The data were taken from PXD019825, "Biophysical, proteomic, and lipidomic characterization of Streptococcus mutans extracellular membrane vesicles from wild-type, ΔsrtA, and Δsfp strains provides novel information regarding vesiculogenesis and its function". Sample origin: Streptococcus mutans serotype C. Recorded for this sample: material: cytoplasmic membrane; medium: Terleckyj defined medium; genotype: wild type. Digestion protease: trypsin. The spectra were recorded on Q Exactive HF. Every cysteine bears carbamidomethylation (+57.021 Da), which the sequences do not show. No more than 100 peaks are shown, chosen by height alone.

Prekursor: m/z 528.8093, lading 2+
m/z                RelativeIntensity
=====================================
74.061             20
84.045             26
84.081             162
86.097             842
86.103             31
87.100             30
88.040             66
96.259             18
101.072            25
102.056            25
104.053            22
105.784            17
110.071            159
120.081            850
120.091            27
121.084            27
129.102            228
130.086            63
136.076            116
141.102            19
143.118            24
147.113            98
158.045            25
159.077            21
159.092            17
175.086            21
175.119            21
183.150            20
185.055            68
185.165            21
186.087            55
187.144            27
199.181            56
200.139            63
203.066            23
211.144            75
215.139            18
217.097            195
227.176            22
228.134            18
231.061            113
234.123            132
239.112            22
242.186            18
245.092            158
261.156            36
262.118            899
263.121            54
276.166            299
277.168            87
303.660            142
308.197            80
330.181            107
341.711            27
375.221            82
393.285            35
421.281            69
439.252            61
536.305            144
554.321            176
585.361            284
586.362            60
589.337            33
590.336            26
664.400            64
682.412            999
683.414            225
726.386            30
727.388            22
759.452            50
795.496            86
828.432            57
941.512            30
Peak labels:
* 147.11 = y1 +K
* 375.22 = y3 +LD
* 585.36 = y5 +PL
* 682.41 = y6 +P
* 341.71 = y6(2+)
* 795.50 = y7 +I
* 262.12 = b2 +FN
* 129.10 = y1-H2O
* 130.09 = y1-NH3
* 664.40 = y6-H2O
* 245.09 = b2-NH3
* 234.12 = a2
* 183.15 = int(IP-CO)
* 199.18 = int(LL-CO)
* 200.14 = int(NI-CO)
* 211.14 = int(IP)
* 227.18 = int(LL)
* 228.13 = int(NI)
* 308.20 = int(IPP)
* 421.28 = int(IPPL)
* 439.25 = int(PLLD)
* 536.31 = int(PPLLD)
* 84.08 = immonium K-NH3
* 86.10 = immonium L/I
* 88.04 = immonium D
* 120.08 = immonium F
* 87.10 = immonium L/I+i
* 121.08 = immonium F+i
* 263.12 = b2+i
* 586.36 = y5+i
* 683.41 = y6+i
Interpretation: FNIPPLLDK 0.99
Mods: none | Molecular formula: C51H81N11O13 | Precursor mass error: +2.4 ppm | Explained intensity: 72% | Bond coverage: 5 of 8 | Neutral mass: 1055.604 Da | Order not fixed by the main ion series: F1-N2, P5-L6, L7-D8